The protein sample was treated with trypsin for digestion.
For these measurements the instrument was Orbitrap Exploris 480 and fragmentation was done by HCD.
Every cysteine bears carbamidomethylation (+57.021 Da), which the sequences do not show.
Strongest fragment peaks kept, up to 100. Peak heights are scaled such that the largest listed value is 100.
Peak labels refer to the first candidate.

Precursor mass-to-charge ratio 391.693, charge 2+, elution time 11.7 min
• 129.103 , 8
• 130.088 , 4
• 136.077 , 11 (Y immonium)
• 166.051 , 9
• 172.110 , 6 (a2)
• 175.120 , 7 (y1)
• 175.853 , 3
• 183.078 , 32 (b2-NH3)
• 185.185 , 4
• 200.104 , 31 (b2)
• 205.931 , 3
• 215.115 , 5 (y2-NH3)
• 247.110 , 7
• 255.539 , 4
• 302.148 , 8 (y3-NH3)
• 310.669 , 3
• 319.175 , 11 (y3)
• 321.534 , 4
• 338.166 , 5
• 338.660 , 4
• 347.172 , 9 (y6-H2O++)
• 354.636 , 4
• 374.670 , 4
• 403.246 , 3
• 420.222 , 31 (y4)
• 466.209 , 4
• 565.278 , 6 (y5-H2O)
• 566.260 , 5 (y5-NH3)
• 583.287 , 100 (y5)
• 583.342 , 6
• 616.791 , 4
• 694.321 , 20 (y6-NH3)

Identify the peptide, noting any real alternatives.
AQYTSGR (0.99)